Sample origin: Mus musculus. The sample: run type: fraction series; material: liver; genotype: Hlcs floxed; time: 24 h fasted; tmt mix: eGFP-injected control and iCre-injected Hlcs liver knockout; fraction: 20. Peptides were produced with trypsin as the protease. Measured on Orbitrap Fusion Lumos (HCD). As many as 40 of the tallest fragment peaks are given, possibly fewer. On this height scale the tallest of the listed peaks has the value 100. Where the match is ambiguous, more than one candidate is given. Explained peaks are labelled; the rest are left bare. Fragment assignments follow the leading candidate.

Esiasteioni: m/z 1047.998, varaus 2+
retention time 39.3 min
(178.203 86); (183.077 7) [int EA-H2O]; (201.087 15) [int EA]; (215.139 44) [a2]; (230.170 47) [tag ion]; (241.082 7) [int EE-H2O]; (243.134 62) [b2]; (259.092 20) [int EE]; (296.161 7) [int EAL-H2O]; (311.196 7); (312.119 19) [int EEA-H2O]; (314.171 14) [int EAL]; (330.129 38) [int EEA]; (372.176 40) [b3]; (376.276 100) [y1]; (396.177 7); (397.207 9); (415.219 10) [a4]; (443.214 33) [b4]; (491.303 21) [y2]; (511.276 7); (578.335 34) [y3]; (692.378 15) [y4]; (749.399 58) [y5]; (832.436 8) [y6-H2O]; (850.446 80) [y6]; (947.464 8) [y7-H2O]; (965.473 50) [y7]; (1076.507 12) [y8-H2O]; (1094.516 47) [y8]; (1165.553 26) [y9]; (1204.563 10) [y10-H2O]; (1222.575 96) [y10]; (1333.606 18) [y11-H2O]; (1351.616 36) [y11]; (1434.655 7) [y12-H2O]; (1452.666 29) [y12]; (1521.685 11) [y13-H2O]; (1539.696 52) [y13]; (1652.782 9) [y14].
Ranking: {"LEEALSTEGAEDTGNSDK[TMT6plex]": 0.99}
Modified residues: a TMT 6/10/11-plex tag on K18; Intensity explained: 90%; Bonds covered: 16 of 17; Source protein: Protein phosphatase 1G (Ppm1g, Q61074); Protein positions: 519-536; Neutral mass: 2093.981 Da